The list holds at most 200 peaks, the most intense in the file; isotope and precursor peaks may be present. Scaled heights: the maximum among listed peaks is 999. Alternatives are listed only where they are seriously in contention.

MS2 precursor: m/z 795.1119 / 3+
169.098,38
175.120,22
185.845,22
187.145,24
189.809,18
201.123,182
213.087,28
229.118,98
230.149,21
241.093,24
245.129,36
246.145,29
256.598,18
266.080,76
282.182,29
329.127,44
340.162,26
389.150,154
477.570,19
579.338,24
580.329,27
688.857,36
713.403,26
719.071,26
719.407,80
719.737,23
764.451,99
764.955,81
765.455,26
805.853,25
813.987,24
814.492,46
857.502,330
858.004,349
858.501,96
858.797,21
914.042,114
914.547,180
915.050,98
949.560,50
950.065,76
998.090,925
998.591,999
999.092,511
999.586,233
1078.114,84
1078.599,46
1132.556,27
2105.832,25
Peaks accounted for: [(175.12, "y1"), (764.45, "y13 2+"), (813.99, "y14 2+"), (857.50, "y15 2+"), (914.04, "y16 2+"), (949.56, "y17 2+"), (998.09, "y18 2+"), (1078.11, "y19 2+"), (719.07, "y19 3+"), (229.12, "b2"), (389.15, "b3"), (201.12, "a2"), (169.10, "PA internal"), (282.18, "PAI internal"), (329.13, "C[+57.0215]PA internal"), (764.96, "y13 2+ isotope"), (765.46, "y13 2+ 2nd isotope"), (814.49, "y14 2+ isotope"), (858.00, "y15 2+ isotope"), (858.50, "y15 2+ 2nd isotope"), (914.55, "y16 2+ isotope"), (915.05, "y16 2+ 2nd isotope"), (950.07, "y17 2+ isotope"), (998.59, "y18 2+ isotope"), (999.09, "y18 2+ 2nd isotope"), (999.59, "y18 2+ 3rd isotope")]
Proposed peptide: DLC[+57.0215]PAISVLQLFLSSPRPTLR
Posterior probability: 90%
Alternative assignments: nothing close
Chemical formula: C107H179N29O30S | Precursor error: +1.9 ppm | Explained intensity: 88% | Cleavages seen: 8 of 20 | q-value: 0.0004 | Protein match: Coatomer subunit gamma (NEMVEDRAFT_v1g186367, A7S6Q5) | Location: 284-304 | Taxon: Nematostella vectensis | Residues the ladder does not order: D1-L2, L9-L20

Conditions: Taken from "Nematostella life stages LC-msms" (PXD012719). Sample species: Nematostella vectensis. Protease used: trypsin. Instrument: Q Exactive, HCD.